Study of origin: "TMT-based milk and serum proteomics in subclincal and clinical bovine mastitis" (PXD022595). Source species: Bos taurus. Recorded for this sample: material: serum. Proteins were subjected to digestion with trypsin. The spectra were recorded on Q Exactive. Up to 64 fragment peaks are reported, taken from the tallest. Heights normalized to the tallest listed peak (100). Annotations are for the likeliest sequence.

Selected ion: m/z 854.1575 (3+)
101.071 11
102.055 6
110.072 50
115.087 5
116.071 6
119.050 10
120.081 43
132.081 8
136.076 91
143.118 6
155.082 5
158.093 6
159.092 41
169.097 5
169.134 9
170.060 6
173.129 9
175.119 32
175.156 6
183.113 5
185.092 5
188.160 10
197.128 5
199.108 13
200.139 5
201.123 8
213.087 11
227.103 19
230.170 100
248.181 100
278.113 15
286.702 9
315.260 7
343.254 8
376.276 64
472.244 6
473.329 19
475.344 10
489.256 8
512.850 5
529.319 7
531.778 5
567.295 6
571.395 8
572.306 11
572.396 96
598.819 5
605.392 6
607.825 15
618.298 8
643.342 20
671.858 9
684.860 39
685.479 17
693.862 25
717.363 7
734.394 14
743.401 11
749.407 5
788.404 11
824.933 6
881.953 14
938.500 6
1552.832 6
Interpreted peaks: [(376.28, "y1"), (475.34, "y2"), (572.40, "y3"), (286.70, "y3^2+"), (685.48, "y4"), (743.40, "b4"), (472.24, "b6^2+"), (572.31, "b8^2+"), (607.83, "b9^2+"), (643.34, "b10^2+"), (693.86, "b11^2+"), (824.93, "b13^2+"), (881.95, "b14^2+"), (938.50, "b15^2+"), (598.82, "b9-H2O^2+"), (684.86, "b11-H2O^2+"), (734.39, "b12-H2O^2+"), (169.13, "PV-CO internal"), (173.13, "LS-CO internal"), (183.11, "LS-H2O internal"), (197.13, "PV internal"), (199.11, "PE-CO internal"), (201.12, "LS internal"), (227.10, "PE internal"), (278.11, "YN internal"), (102.06, "E immonium"), (136.08, "Y immonium"), (230.17, "whole tag")]
Proposed peptide: (+229.16)-MRPEAELSAATVYNLLPVK(+229.16)
Chance of being right: 99%
Runners-up: -
PTMs: a TMT 6/10/11-plex tag on the N-terminus and a TMT 6/10/11-plex tag on K19
Matched intensity: 57%
Bond coverage: 12 of 18
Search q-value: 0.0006
Source protein: Alpha-2-macroglobulin (A2M, Q7SIH1)
Neutral mass: 2559.451 Da
Specificity: one end was not made by the enzyme